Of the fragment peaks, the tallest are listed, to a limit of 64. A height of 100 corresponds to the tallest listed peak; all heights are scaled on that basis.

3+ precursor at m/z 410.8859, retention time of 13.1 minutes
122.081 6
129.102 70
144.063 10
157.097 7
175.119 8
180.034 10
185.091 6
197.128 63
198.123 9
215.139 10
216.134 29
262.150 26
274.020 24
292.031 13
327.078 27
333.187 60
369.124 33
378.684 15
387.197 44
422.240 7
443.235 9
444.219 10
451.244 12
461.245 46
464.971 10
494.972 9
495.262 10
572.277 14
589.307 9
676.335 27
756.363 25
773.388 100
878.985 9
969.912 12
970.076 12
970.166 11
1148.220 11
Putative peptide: ELSKPSQQASR
P(correct): 99%
Modifications: none; Calculated mass: 1229.6364 Da; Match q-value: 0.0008; Source protein: Katanin (p60) (SS50377_12613, V6M291); Taxon: Spironucleus salmonicida
What each peak is: {"773.388": "y_7", "333.187": "y_3", "461.245": "y_4", "387.197": "y_7++", "216.134": "int SK", "676.335": "y_6", "262.150": "y_2", "756.363": "y_7-NH3", "378.684": "y_7-NH3++", "572.277": "y_5-NH3", "451.244": "y_8++", "215.139": "a_2", "444.219": "y_4-NH3", "198.123": "int SK-H2O", "589.307": "y_5", "443.235": "y_4-H2O", "175.119": "y_1", "157.097": "int PS-CO", "185.091": "int PS"}

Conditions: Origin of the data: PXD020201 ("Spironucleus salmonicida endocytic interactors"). Organism: Spironucleus salmonicida. Experimental condition: extract: native anti-HA co-immunoprecipitation eluate. Enzymatic digestion was performed using trypsin. Mass spectrometer: Orbitrap Fusion Lumos.